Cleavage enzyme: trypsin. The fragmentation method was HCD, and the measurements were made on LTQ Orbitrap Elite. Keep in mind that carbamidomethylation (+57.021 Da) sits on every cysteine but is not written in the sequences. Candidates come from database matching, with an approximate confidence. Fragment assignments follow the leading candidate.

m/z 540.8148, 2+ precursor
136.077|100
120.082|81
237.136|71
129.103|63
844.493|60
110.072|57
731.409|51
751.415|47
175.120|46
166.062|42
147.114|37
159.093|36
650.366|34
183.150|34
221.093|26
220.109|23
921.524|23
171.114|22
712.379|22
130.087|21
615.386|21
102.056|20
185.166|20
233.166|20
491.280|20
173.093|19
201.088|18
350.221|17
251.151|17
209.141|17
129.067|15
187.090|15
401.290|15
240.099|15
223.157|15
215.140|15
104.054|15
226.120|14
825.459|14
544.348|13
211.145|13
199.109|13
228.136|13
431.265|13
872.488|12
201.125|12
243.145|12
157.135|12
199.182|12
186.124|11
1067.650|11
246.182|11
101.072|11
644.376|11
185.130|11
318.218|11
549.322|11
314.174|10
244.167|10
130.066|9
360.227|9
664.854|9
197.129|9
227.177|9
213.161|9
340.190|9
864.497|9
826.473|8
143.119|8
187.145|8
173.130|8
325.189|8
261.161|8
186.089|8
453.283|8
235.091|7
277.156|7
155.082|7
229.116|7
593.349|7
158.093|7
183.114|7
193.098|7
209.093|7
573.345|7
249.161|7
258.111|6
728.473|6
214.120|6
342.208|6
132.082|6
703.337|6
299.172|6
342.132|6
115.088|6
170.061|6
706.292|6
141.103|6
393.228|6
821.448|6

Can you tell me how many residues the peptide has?
10 residues.

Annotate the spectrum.
y1: 175.120
y3: 401.290
y5: 573.345
y6: 644.376
y7: 731.409
y8: 844.493
y9++: 491.280
b2: 237.136
b3: 350.221
y1-NH3: 158.093
a2: 209.141
immonium H: 110.072

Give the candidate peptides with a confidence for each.
VHLSAGDLLR - 99%

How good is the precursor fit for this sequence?
Error +5.8 ppm vs. calculated m/z 540.8116.

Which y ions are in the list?
y1, y3, y5, y6, y7, y8 and y9.

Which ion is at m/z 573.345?
m/z 573.345 is y5: the last 5 residues (GDLLR), charge 1+.

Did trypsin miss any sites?
No.